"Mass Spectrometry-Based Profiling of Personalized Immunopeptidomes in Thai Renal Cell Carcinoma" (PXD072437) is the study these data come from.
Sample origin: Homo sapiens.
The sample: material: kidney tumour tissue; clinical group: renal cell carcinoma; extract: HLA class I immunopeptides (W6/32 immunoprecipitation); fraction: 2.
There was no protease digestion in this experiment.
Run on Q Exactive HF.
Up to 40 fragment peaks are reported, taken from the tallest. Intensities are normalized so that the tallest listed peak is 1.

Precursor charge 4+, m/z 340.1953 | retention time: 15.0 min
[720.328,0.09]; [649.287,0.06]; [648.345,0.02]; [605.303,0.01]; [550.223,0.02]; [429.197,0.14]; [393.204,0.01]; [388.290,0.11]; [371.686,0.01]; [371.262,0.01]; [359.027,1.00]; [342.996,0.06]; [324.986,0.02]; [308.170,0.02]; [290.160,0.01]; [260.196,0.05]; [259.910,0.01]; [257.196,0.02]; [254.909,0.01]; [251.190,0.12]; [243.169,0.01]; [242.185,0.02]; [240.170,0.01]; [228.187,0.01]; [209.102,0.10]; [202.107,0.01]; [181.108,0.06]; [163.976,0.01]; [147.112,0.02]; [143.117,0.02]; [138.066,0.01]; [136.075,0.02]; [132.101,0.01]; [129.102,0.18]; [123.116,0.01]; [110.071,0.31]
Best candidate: HAVYRDDLKKL
Certainty: confident, 99%
PTMs: none
Formula: C61H100N18O17
Error: +0.5 ppm
Explained intensity: 39%
Bond coverage: 7 of 10
Protein's organism: Homo sapiens
Residues the ladder does not order: H1-A2, Y4-D6
Peak annotations: 132.101 [y1], 260.196 [y2], 388.290 [y3], 251.190 [y4 2+], 209.102 [b2], 308.170 [b3], 371.686 [b6 2+], 429.197 [b7 2+], 242.185 [y2-H2O], 243.169 [y2-NH3], 371.262 [y3-NH3], 290.160 [b3-H2O], 181.108 [a2], 550.223 [int(YRDD)], 110.071 [imm(H)], 136.075 [imm(Y)]